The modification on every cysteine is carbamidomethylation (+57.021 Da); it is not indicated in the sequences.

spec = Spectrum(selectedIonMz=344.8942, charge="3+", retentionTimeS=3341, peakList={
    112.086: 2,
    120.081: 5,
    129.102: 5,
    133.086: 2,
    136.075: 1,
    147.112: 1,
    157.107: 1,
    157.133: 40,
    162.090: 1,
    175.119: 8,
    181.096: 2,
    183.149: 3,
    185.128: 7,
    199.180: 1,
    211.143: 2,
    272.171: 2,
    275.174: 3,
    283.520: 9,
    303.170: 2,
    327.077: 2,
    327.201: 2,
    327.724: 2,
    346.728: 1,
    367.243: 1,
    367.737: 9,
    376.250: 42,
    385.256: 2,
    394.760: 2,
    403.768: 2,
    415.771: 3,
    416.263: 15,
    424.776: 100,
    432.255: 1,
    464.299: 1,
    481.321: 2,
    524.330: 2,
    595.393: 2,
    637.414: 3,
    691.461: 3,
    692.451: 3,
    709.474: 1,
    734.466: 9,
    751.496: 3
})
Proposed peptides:
- ALPPLRLPR [0.99]
Molecular formula: C48H85N15O10
Precursor error: +0.4 ppm
Share of listed intensity explained: 85%
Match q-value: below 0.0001
Protein: Vasorin (VASN, Q6EMK4)
Protein's organism: Homo sapiens
Precursor neutral mass: 1031.661 Da
Marked peaks:
y1 +R	175.119
y2 +P	272.171
y3 +L	385.256
y5^2+ +LR	327.724
y6 +P	751.496
y6^2+	376.250
y7^2+ +P	424.776
y7^3+	283.520
y8^2+ +L	481.321
b2 +AL	185.128
y1-H2O	157.107
y3-H2O	367.243
y4-NH3	524.330
y5-NH3	637.414
y6-NH3	734.466
y6-NH3^2+	367.737
y7-NH3^2+	416.263
a2	157.133
int(LP-CO)	183.149
int(LP)	211.143
int(PPLR)	464.299
imm(R-NH3)	112.086

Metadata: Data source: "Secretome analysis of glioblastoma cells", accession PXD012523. Material from Homo sapiens was analysed. The study asks which proteins glioblastoma cells secrete under hypoxia in a PERK-dependent way. Conditioned serum-free media from LN308 cells were collected after 72 h under hypoxia or normoxia, with or without the PERK inhibitor GSK2606414, and analysed by label-free shotgun proteomics. Sample conditions: strain: LN308 glioblastoma cell line; material: conditioned medium (secretome); medium: serum-free DMEM; extract: ethanol-precipitated proteins, tryptic digest. Enzyme: trypsin. The instrument was Q Exactive, and the fragmentation method was HCD.